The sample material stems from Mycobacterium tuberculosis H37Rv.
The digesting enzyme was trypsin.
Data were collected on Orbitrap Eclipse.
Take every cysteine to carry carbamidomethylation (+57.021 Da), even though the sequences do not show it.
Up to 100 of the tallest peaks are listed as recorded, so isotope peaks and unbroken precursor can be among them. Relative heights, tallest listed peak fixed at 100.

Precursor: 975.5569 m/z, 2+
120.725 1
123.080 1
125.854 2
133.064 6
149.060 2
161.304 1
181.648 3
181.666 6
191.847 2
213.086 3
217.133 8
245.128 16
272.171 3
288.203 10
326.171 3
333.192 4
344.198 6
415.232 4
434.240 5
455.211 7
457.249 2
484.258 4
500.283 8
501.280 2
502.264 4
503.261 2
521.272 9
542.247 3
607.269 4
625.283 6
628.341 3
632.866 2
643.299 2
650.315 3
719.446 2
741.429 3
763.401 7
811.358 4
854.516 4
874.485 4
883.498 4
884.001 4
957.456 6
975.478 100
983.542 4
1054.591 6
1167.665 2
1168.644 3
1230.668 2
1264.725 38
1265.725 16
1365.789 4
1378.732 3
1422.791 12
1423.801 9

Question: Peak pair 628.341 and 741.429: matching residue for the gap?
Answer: Here the gap is 113.088, a match for leucine or isoleucine (L/I) with its residue mass of 113.084.

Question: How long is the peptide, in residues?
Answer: 18 amino acid residues.

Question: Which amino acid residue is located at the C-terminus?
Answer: Arginine, written R.

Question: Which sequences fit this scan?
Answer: AIPFVGTPIAELIQPDLR
P(correct): 99%

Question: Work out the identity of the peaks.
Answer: 1264.725 y11, 245.128 internal PF, 1265.725 y11 iso1, 1422.791 y13, 288.203 y2, 1423.801 y13 iso1, 500.283 y4, 217.133 internal PF-CO, 1054.591 y9, 344.198 internal PFV, 1365.789 y12, 854.516 y7, 874.485 y16-H2O++, 983.542 y8, 883.498 y16++, 884.001 y16++ iso1, 502.264 internal PFVGT, 213.086 internal PD, 628.341 y5, 741.429 y6, 326.171 internal PDL, 632.866 y11++, 1167.665 y10